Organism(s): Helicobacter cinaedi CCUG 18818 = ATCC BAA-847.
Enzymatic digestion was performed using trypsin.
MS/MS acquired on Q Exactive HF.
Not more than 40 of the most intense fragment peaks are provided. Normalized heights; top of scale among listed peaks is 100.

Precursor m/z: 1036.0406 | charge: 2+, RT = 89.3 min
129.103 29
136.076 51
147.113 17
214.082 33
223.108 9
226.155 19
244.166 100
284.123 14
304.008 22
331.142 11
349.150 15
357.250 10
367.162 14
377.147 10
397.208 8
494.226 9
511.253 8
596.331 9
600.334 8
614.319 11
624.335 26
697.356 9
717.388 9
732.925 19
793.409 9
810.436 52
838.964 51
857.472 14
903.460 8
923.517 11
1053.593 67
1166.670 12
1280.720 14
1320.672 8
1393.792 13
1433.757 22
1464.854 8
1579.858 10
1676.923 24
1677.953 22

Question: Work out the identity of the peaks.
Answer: [(147.113, "y1"), (244.166, "y2"), (357.250, "y3"), (600.334, "y5"), (857.472, "y7"), (1053.593, "y9"), (1166.670, "y10"), (1280.720, "y11"), (1393.792, "y12"), (1464.854, "y13"), (732.925, "y13++"), (1579.858, "y14"), (1676.923, "y15"), (838.964, "y15++"), (129.103, "y1-H2O"), (226.155, "y2-H2O"), (214.082, "b3-H2O"), (377.147, "b4-H2O"), (284.123, "internal PN[+0.9840]A"), (397.208, "internal PN[+0.9840]AL"), (511.253, "internal PN[+0.9840]ALN"), (624.335, "internal PN[+0.9840]ALNL"), (697.356, "internal PVKENE"), (136.076, "imm(Y)")]

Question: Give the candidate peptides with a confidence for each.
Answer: GSSYPN[+0.9840]ALNLPVKENELPK
Reliability: 99%

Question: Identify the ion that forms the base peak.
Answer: For m/z 244.166, the assignment is y2: the last 2 residues (PK), charge 1+.

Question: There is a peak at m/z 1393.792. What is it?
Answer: m/z 1393.792 corresponds to y12, i.e. the last 12 residues (LNLPVKENELPK), charge 1+.

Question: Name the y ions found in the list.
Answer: y1, y2, y3, y5, y7, y9, y10, y11, y12, y13, y14 and y15.

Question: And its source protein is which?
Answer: D-3-phosphoglycerate dehydrogenase (serA, A0AAI8MLS1), residues 307 to 325.